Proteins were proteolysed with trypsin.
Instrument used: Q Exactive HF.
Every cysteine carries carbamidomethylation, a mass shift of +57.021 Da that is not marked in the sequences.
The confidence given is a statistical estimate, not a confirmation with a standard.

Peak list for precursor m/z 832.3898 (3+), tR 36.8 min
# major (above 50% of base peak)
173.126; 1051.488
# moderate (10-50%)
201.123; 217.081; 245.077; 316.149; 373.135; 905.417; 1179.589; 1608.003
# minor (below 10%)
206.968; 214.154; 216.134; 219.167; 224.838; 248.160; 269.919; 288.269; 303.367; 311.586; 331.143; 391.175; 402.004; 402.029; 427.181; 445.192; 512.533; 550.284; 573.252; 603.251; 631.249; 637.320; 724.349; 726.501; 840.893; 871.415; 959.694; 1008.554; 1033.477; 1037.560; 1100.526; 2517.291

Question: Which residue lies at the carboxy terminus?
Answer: Lysine, i.e. K.

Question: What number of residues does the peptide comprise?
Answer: 23 residues in total.

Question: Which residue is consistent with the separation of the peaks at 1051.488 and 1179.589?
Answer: A gap of 128.101 fits lysine (K), residue mass 128.095.

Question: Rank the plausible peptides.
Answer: SIDEQLGQDCGIKPTESSTSNTK - 99%

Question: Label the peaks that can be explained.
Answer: 173.126 (a2), 201.123 (b2), 217.081 (int(ES)), 245.077 (int(DE)), 248.160 (y2), 316.149 (b3), 331.143 (int(CGI)), 373.135 (int(DEQ)), 427.181 (b4-H2O), 445.192 (b4), 550.284 (y5), 573.252 (b5), 637.320 (y6), 724.349 (y7), 871.415 (b8), 905.417 (y17 2+), 1033.477 (y10-H2O), 1051.488 (y10), 1179.589 (y11)

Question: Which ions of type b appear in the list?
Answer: b2, b3, b4, b5 and b8.